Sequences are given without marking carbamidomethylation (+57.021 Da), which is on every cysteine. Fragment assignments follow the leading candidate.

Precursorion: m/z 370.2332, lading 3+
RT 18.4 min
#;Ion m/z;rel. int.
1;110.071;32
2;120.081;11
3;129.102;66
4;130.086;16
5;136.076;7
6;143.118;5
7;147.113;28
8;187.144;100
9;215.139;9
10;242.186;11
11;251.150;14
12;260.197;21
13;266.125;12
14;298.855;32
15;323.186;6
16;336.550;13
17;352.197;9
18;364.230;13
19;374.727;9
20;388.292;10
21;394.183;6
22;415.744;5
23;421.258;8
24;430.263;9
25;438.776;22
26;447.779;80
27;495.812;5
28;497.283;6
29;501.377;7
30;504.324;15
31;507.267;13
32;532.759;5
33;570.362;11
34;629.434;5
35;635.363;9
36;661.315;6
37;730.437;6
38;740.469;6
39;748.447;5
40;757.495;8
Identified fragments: {"187.144": "a2", "447.779": "y7++", "129.102": "y1-H2O", "298.855": "y7+++", "110.071": "Imm-H", "147.113": "y1", "260.197": "y2", "130.086": "y1-NH3", "504.324": "y8++", "251.150": "internal LH", "336.550": "y8+++", "507.267": "internal LHQQ", "364.230": "precursor-H2O+++", "266.125": "internal HQ", "242.186": "y2-H2O", "388.292": "y3", "215.139": "b2", "352.197": "b3", "757.495": "y6", "501.377": "y4", "740.469": "y6-NH3", "394.183": "internal HQQ", "629.434": "y5", "495.812": "y8-NH3++"}
Potential peptides:
1) TLHQQLKIK 0.99
PTMs: none; Molecular formula: C50H89N15O13; Calculated mass: 1107.6764 Da; Mass error: +1.2 ppm; Measured neutral mass: 1107.678 Da; Order not shown by the fragments: none

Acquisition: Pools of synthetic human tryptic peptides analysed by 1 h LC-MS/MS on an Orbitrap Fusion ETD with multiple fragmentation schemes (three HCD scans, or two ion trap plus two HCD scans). Sample details: run type: standard. The experiment used HCD for fragmentation. The sample consists of synthetic peptides.